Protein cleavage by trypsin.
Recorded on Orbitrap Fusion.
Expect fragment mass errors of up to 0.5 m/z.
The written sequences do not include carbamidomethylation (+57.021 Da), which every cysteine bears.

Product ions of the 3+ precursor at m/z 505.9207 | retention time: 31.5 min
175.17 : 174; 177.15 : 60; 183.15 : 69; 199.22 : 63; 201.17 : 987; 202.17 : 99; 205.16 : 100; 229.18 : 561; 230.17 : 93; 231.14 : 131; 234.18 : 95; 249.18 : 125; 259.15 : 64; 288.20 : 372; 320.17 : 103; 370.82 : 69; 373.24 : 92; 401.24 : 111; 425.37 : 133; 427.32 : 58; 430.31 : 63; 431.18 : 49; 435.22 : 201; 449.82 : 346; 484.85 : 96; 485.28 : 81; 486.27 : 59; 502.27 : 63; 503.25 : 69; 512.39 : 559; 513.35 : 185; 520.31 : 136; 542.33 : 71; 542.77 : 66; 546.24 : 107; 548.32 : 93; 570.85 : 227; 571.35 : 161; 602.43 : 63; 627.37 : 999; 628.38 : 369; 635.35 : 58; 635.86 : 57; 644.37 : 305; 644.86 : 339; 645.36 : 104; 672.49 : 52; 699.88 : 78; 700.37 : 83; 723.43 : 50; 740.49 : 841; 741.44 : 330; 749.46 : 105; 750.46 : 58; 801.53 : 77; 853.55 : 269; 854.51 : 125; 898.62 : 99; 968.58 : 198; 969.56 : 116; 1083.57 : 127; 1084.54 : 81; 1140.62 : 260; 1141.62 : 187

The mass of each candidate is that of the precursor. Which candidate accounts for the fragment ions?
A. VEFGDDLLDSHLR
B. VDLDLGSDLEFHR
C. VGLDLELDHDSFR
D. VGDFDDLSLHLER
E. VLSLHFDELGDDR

Answer: A
Matches (b and y ions) = 18 for A, 3 for B, 4 for C, 1 for D and 3 for E.

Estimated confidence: 99%
Ions assigned: [(175.17, "y1"), (288.20, "y2"), (425.37, "y3"), (512.39, "y4"), (627.37, "y5"), (740.49, "y6"), (370.82, "y6^2"), (853.55, "y7"), (427.32, "y7^2"), (968.58, "y8"), (484.85, "y8^2"), (1083.57, "y9"), (542.33, "y9^2"), (1140.62, "y10"), (570.85, "y10^2"), (644.37, "y11^2"), (229.18, "b2"), (548.32, "b5"), (546.24, "b10^2"), (723.43, "y6-NH3"), (699.88, "y12-H2O^2"), (201.17, "a2"), (520.31, "a5"), (513.35, "y4 iso1"), (628.38, "y5 iso1"), (741.44, "y6 iso1"), (854.51, "y7 iso1"), (969.56, "y8 iso1"), (1084.54, "y9 iso1"), (1141.62, "y10 iso1")]